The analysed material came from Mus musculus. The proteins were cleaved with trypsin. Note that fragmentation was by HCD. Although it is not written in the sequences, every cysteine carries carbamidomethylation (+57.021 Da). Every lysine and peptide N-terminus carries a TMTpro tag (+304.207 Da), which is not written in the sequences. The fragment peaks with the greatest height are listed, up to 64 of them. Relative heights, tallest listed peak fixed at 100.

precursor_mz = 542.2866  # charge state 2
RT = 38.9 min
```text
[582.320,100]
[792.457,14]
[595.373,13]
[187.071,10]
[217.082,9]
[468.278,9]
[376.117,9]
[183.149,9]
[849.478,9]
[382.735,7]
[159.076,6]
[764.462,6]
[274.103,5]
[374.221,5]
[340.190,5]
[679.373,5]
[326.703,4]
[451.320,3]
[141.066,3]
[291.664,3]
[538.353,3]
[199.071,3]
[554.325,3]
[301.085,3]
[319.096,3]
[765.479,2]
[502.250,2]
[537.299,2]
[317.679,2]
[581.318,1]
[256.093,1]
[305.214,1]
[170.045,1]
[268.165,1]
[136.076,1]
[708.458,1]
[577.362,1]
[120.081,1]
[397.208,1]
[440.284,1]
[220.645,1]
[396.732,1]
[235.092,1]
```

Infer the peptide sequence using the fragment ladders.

Taking the precursor at m/z 542.2866 with its charge of 2+, we get a neutral mass of 1082.559 Da.

For the b series, read from the N-terminus and start from a proton (1.007):
b1 468.278: +467.271 = Y with the terminal +304.21
b2 582.320: +114.042 = N
b3 679.373: +97.053 = P
b4 792.457: +113.084 = L/I
b5 849.478: +57.021 = G
Gap from the last b ion to MH+ - H2O: 216.08 = a gap that could be D + T, or E + S

From these steps alone: YNPLG(216.08 Da). Any L could be I.

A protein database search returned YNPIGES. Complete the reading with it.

216.08 = ES (calculated 216.075)
Whole peptide: calculated 1082.557 Da, measured 1082.559.

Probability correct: 98%
Identified fragments:
235.092,y2 +ES
502.250,y5 +PIG
468.278,b1 +Y
582.320,b2 +N
679.373,b3 +P
792.457,b4 +I
849.478,b5 +G
217.082,y2-H2O
274.103,y3-H2O
440.284,a1
554.325,a2
764.462,a4
159.076,int(GE-CO)
187.071,int(GE)
268.165,int(PIG)
397.208,int(PIGE)
136.076,Y immonium
305.214,intact tag